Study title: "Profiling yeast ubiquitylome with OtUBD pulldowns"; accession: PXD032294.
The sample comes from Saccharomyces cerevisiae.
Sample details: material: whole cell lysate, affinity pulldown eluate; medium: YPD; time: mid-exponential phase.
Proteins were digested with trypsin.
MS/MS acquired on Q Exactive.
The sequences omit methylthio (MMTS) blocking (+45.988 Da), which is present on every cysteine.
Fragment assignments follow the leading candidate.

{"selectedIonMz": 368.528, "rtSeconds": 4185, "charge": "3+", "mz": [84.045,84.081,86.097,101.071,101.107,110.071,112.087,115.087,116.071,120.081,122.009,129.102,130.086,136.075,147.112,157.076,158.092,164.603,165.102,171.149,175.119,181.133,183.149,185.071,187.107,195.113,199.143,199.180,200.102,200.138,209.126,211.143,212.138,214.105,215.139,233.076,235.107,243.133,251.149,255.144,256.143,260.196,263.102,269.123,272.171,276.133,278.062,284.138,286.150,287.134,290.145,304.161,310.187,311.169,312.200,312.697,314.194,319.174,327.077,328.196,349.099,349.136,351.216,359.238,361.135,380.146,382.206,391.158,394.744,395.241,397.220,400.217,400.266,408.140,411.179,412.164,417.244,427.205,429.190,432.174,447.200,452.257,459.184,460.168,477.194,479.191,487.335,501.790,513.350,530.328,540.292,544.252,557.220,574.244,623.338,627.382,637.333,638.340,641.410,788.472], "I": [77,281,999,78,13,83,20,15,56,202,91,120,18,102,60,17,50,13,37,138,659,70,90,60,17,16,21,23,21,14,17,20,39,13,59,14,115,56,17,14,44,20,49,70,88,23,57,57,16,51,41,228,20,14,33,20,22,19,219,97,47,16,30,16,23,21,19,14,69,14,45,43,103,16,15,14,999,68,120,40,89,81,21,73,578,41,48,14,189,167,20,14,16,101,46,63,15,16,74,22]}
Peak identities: E-H2O immonium = 84.05; K-NH3 immonium = 84.08; L/I immonium = 86.10; Q immonium = 101.07; a1+ = 101.11; R-NH3 immonium = 112.09; y1-NH3+ = 158.09; b3++ = 164.60; y1+ = 175.12; PI-CO internal = 183.15; AQ internal = 200.10; b2+ = 200.14; y3++ = 209.13; PI internal = 211.14; IE-CO internal = 215.14; IE internal = 243.13; QC internal = 278.06; y2-H2O+ = 286.15; y2-NH3+ = 287.13; y2+ = 304.16; b3-H2O+ = 310.19; b3-NH3+ = 311.17; y5++ = 314.19; b3+ = 328.20; AQC internal = 349.10; y3-NH3+ = 400.22; y3+ = 417.24; b4-H2O+ = 459.18; b4-NH3+ = 460.17; b4+ = 477.19; y4+ = 530.33; b5-NH3+ = 557.22; b5+ = 574.24; y5+ = 627.38
Peptide matches:
1. KAQCPIIER, probability 0.99
Modifications: only the fixed ones; Molecular formula: C46H82N14O13S2; Monoisotopic mass: 1102.5627 Da; Protein's organism: Saccharomyces cerevisiae; Precursor neutral mass: 1102.562 Da